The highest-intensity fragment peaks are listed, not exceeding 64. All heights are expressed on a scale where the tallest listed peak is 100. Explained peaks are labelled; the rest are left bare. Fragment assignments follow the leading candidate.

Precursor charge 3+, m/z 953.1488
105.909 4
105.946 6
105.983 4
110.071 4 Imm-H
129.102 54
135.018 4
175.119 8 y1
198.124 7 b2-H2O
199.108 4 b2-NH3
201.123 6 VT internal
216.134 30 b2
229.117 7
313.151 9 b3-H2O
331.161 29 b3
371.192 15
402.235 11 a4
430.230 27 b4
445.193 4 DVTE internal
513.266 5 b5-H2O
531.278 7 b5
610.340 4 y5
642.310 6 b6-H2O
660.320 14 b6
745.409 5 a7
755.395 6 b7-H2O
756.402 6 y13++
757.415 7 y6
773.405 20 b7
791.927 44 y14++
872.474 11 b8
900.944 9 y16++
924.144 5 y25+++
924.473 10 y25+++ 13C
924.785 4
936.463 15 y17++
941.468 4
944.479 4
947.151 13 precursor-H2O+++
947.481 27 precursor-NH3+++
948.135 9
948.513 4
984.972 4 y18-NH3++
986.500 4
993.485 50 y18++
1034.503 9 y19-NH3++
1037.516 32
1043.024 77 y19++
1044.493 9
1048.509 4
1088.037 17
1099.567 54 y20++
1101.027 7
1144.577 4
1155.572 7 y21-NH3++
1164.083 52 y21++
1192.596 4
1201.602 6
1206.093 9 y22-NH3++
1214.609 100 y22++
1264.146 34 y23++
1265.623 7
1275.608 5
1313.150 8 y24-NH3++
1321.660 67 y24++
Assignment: SKDVTEIVNACDAGREGELIFHNLAR
Posterior probability: 99%
Runners-up: nothing close
Mods: none; Precursor error: +2.0 ppm; Intensity explained: 79%; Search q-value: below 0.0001; Protein: DNA topoisomerase (Amuc_0898, B2UQJ6); Protein positions: 100-125; Organism: Akkermansia muciniphila; Precursor neutral mass: 2856.425 Da; Order not fixed by the main ion series: C11-D12, G14-I20, H22-A25

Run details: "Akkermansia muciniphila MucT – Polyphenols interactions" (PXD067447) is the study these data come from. Source species: Akkermansia muciniphila ATCC BAA-835. Protein cleavage by trypsin. The spectra come from Orbitrap Exploris 480, and fragmentation was by HCD.